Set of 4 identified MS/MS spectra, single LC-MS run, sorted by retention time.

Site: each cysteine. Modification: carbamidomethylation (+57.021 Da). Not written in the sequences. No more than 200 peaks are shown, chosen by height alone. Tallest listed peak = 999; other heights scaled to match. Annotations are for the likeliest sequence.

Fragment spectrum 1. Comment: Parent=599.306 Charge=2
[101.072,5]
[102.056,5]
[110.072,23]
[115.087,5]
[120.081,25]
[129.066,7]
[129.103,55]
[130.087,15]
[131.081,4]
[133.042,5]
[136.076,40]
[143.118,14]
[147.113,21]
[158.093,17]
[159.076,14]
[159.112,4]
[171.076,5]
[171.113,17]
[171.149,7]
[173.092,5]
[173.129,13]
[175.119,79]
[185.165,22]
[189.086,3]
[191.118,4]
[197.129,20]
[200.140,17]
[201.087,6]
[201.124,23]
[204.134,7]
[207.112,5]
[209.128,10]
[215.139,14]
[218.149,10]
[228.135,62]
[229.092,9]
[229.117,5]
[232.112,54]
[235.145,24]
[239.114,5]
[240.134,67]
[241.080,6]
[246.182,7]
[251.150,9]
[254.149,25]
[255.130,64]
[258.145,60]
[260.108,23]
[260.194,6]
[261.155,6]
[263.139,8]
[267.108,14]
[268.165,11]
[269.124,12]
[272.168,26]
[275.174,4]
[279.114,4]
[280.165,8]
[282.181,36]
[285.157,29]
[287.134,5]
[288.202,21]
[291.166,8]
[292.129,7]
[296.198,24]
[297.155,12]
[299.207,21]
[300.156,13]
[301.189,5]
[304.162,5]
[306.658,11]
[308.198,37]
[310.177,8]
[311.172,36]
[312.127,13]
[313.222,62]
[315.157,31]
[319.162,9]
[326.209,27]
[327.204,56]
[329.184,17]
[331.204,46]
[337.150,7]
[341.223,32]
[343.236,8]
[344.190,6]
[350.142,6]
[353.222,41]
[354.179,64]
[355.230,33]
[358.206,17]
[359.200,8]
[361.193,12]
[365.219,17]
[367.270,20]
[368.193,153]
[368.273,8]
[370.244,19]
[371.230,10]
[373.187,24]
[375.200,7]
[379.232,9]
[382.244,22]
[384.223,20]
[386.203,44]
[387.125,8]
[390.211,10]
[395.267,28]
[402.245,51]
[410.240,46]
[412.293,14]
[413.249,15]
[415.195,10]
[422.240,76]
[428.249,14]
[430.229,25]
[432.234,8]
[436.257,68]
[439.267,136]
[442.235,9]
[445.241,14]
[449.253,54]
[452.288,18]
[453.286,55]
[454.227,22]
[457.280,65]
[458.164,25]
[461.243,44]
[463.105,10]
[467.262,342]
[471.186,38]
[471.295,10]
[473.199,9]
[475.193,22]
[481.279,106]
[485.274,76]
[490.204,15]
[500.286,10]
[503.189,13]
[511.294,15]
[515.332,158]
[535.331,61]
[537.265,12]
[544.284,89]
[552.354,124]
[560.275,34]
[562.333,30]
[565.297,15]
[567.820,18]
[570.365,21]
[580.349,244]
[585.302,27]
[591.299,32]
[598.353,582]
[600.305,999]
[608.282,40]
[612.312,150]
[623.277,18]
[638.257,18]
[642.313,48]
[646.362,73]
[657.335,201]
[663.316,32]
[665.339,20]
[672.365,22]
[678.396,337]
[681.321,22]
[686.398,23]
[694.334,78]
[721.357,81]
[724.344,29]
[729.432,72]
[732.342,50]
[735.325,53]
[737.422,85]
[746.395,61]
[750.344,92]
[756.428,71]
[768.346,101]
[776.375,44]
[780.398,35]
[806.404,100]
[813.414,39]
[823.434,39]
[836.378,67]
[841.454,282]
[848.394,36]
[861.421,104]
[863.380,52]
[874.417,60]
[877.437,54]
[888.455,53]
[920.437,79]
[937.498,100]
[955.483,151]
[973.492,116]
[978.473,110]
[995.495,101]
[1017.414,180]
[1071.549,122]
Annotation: 175.119 y1 +R; 331.204 y3 +GV; 402.245 y4 +A; 515.332 y5 +L; 678.396 y6 +Y; 841.454 y7 +Y; 955.483 y8 +N; 129.066 b2 +AG; 158.093 y1-NH3; 503.189 b5-NH3; 101.072 a2; 136.076 imm Y
Proposed peptide: AGNNYYLAGVR (prob. 99%)
Calculated mass: 1196.5938 Da | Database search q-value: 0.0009

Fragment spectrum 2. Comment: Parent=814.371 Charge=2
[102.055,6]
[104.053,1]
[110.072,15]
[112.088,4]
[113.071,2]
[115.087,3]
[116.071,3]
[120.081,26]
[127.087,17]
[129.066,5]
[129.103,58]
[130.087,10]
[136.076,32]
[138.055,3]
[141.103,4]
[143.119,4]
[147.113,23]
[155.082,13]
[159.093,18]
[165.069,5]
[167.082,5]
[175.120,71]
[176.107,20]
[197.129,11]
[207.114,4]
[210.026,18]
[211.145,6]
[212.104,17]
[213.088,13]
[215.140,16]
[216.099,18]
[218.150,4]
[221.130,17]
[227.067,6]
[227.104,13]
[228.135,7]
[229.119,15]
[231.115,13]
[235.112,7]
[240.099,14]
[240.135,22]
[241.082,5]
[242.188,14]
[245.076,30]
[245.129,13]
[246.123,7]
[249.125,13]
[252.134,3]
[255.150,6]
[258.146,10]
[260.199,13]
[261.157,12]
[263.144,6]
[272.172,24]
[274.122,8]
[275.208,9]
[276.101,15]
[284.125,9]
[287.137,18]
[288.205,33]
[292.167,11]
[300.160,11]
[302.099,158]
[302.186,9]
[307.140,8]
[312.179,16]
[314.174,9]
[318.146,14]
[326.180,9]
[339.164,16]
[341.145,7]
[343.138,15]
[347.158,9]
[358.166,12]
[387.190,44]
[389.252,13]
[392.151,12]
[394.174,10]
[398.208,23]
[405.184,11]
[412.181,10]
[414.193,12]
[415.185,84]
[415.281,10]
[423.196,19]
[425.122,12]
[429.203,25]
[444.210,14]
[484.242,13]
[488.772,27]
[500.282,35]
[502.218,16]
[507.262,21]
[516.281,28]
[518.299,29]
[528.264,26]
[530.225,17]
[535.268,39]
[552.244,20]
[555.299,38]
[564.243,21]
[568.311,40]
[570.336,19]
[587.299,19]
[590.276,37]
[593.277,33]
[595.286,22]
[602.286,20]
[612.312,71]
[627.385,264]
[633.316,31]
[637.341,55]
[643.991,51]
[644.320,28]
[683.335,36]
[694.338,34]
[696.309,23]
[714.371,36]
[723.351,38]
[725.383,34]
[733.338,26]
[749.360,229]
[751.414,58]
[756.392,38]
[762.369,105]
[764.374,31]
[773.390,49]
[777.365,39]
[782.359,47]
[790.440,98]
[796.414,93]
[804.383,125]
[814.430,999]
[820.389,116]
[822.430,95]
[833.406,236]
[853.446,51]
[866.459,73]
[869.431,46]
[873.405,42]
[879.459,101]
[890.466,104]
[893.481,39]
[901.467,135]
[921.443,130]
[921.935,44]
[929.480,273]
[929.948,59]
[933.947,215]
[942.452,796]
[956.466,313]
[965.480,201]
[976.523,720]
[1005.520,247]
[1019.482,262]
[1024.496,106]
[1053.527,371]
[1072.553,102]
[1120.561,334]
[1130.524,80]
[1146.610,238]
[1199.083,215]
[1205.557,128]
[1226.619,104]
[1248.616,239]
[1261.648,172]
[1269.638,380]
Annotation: 147.113 y1 +K; 261.157 y2 +N; 389.252 y3 +K; 518.299 y4 +E; 633.316 y5 +D; 762.369 y6 +E; 833.406 y7 +A; 1019.482 y8 +W; 1205.557 y9 +W; 249.125 b2 +FT; 423.196 b4 +SS; 129.103 y1-H2O; 130.087 y1-NH3; 500.282 y4-H2O; 231.115 b2-H2O; 318.146 b3-H2O; 405.184 b4-H2O; 221.130 a2; 102.055 imm E; 120.081 imm F; 159.093 imm W
Proposed peptide: FTSSWWAEDEKNK (prob. 90%)
Calculated mass: 1626.7314 Da | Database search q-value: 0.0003

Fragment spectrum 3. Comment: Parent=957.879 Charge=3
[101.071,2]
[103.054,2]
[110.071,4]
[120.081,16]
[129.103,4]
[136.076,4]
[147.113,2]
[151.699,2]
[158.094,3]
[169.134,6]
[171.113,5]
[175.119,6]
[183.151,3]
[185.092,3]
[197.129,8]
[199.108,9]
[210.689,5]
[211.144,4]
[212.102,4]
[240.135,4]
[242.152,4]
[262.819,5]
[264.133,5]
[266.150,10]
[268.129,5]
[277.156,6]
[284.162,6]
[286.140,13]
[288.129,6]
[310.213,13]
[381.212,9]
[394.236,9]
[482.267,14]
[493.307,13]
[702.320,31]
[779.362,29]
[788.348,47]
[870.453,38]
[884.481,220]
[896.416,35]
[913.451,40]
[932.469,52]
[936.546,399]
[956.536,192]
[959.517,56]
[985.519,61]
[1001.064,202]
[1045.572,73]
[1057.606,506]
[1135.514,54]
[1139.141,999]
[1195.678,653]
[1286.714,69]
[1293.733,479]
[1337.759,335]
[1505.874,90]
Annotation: 175.119 y1 +R; 936.546 y16 2+; 1001.064 y17 2+ +E; 1057.606 y18 2+ +I; 1139.141 y19 2+ +Y; 1195.678 y20 2+ +L; 1293.733 y22 2+ +PV; 199.108 b2 +TP; 286.140 b3 +S; 482.267 b5 +PV; 158.094 y1-NH3; 268.129 b3-H2O; 171.113 a2; 169.134 int(PV-CO); 183.151 int(PL-CO); 185.092 int(PS); 197.129 int(PV); 211.144 int(PL); 212.102 int(PN); 242.152 int(LQ); 266.150 int(SPV-H2O); 277.156 int(LY); 284.162 int(SPV); 310.213 int(PVL); 381.212 int(PSPV); 101.071 imm Q; 136.076 imm Y
Proposed peptide: TPSPVLYIEPNRPPLEALLLQLQNR (prob. 90%)
Calculated mass: 2870.6018 Da | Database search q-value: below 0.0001

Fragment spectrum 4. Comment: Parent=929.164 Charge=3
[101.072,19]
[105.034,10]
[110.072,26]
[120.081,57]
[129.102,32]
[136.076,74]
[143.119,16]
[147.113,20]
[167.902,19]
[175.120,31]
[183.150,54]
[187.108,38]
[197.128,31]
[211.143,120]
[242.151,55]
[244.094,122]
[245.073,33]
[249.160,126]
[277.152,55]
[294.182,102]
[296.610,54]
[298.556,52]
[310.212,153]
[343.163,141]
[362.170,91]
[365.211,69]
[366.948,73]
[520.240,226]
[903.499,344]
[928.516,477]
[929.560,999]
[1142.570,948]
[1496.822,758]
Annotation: 147.113 y1 +K; 294.182 y2 +F; 1142.570 y9; 1496.822 y12 +IQL; 903.499 y15 2+ +PLV; 277.152 b2 +YL; 520.240 b4 +QD; 129.102 y1-H2O; 249.160 a2; 183.150 int(PL-CO); 197.128 int(VP); 211.143 int(PL); 242.151 int(LQ); 244.094 int(QD); 310.212 int(VPL); 343.163 int(QDV); 362.170 int(DVF); 101.072 imm Q; 120.081 imm F; 136.076 imm Y
Proposed peptide: YLQDVFDVPLVIQLTDDEKFLFK (prob. 90%)
Calculated mass: 2784.4626 Da | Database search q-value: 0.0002

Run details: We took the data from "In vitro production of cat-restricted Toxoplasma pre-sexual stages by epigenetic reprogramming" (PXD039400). Species in the dataset: Homo sapiens and Toxoplasma gondii RH. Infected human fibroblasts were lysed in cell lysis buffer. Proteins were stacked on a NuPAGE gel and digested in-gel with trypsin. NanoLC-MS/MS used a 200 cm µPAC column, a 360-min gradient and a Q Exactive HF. Conditions of this sample: strain: RH AP2XII-1 mAID / AP2XI-2 mAID; material: infected human foreskin fibroblast cells; genotype: AP2XII-1 and AP2XI-2 conditional double knockdown (auxin-inducible degron); treatment: indole-3-acetic acid (AP2 depletion); time: 48 h; medium: DMEM with 10% fetal bovine serum. Digest: trypsin. The instrument in this experiment was Q Exactive HF.